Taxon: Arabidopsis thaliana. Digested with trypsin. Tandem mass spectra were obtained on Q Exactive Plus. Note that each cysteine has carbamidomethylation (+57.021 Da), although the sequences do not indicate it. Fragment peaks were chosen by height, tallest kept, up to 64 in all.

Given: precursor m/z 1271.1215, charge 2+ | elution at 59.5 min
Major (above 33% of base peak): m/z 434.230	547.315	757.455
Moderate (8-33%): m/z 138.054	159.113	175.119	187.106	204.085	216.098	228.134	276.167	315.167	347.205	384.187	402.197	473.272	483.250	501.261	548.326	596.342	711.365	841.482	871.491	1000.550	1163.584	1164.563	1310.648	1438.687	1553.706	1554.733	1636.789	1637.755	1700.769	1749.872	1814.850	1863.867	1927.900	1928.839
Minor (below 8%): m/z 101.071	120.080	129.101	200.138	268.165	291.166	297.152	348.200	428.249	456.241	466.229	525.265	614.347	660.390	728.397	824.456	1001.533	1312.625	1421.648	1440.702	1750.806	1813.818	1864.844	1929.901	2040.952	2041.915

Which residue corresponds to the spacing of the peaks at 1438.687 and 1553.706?
Measured gap 115.019 versus residue mass 115.027: a match to aspartate (D).

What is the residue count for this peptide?
The peptide has 22 residues.

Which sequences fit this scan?
SVSQVLNLM(ox)DQFM(diox)ENPLLSATR, probability 90%

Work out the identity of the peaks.
y1: 175.119
y2: 276.167
y3: 347.205
y4: 434.230
y5: 547.315
y7: 757.455
y8: 871.491
y9: 1000.550
y10: 1163.584
y11: 1310.648
y12: 1438.687
y13: 1553.706
y14: 1700.769
y15: 1813.818
y16: 1927.900
y17: 2040.952
b2: 187.106
b4: 402.197
b5: 501.261
b6: 614.347
b7: 728.397
b8: 841.482
y12-NH3: 1421.648
b4-H2O: 384.187
b5-H2O: 483.250
b6-H2O: 596.342
b7-NH3: 711.365
b8-NH3: 824.456
b16-NH3: 1864.844
a2: 159.113
a5: 473.272
internal QV-CO: 200.138
internal SQ: 216.098
internal QV: 228.134
internal VSQ-H2O: 297.152
internal VSQ: 315.167
internal SQVL: 428.249
imm Q: 101.071
imm F: 120.080

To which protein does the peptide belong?
23.6 kDa heat shock protein, mitochondrial (HSP23.6, Q96331), residues 77 to 98.

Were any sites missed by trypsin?
No missed cleavages.